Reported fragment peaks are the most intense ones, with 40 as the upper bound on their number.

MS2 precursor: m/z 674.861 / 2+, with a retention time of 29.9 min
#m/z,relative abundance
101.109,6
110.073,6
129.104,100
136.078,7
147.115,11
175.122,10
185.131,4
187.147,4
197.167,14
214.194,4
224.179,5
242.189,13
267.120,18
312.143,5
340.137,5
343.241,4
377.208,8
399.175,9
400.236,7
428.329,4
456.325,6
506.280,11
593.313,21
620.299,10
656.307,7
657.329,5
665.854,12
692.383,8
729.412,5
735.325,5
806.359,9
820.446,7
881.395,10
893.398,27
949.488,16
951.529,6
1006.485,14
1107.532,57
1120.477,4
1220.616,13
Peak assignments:
ion	m/z
y1-H2O	129.104
y10	1107.532
y8	893.398
y9	1006.485
y11	1220.616
b2	242.189
prec-H2O++	665.854
y1	147.115
y5	620.299
y7	806.359
y3	377.208
a1	101.109
b4	456.325
y6	735.325
b2-H2O	224.179
a2	214.194
a4	428.329
b3	343.241
Peptide: KITLSADNETEK
Estimated confidence: confident
Chemical formula: C56H97N15O23 | Calculated monoisotopic mass: 1347.6882 Da | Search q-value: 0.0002 | Protein: DNA polymerase III PolC-type (polC, A0A1D2JQL0) | Position in protein: 127-138 | Protein's organism: Brochothrix thermosphacta | Measured neutral mass: 1347.707 Da

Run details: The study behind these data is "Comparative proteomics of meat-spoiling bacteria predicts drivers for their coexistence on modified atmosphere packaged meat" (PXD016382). Sample details: material: bacterial cells; medium: meat simulation medium; time: exponential growth phase. The peptides result from digestion with trypsin. Instrument and fragmentation method: Q Exactive HF-X, HCD.